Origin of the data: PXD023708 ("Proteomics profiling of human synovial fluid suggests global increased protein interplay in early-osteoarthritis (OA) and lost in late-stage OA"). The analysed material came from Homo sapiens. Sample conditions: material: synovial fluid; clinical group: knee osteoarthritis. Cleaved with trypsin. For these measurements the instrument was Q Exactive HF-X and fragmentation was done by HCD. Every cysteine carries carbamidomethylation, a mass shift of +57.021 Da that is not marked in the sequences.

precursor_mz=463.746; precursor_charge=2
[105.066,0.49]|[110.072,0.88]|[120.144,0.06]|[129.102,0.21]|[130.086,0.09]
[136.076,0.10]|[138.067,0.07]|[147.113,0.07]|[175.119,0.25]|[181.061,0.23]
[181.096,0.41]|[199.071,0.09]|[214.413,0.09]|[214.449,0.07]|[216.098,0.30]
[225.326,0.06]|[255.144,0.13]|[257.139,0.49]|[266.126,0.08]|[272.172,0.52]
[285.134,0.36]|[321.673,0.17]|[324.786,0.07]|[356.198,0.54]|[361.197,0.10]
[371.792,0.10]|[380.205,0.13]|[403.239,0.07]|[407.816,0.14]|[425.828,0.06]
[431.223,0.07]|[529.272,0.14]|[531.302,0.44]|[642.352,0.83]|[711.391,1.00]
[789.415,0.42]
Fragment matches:
175.119,y1 +R
272.172,y2 +P
529.272,y5 +AGE
642.352,y6 +L
789.415,y7 +F
285.134,b2 +HF
255.144,y2-NH3
380.205,b3-H2O
257.139,a2
110.072,immonium H
Sequence: HFLAGEPR - 0.99
Elemental formula: C42H63N13O11
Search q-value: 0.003
Protein match: Complement component C6 (C6, P13671)
Termini: one end was not made by the enzyme
Residues the ladder does not order: A4-E6